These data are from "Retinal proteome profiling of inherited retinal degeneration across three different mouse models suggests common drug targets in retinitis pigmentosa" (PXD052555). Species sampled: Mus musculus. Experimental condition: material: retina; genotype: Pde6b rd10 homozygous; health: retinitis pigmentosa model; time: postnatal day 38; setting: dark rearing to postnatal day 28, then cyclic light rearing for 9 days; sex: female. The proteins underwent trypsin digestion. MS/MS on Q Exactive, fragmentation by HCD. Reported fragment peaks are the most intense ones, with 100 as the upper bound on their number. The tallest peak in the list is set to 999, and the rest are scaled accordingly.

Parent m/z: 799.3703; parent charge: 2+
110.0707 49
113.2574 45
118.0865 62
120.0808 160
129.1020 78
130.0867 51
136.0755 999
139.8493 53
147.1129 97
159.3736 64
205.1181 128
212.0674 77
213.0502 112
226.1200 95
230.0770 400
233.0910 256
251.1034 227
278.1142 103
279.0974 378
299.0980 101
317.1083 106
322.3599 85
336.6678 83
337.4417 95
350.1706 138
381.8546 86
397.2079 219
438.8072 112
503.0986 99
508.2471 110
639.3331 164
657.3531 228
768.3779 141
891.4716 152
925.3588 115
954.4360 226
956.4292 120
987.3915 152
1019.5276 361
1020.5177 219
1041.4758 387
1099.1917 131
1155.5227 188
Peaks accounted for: 110.0707: immonium H, 118.0865: y1, 120.0808: immonium F, 205.1181: y2, 212.0674: b2-H2O, 213.0502: b2-NH3, 226.1200: int. GAP, 230.0770: b2, 299.0980: b3-H2O, 317.1083: b3, 657.3531: y6, 891.4716: y8, 1019.5276: y10
Top hit: DNSDFGAPHPQVQSV
Conf.: 90%
Modified residues: none
Calculated monoisotopic mass: 1596.7168 Da
Precursor error: +5.8 ppm
Share of listed intensity explained: 28%
Backbone bonds with an ion: 7 of 14
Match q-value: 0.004
Protein: Beta-crystallin B2 (Crybb2, P62696)
Specificity: one end was not made by the enzyme
Residues the ladder does not order: D1-N2, D4-F5, G6-A7, P8-H9, P10-Q13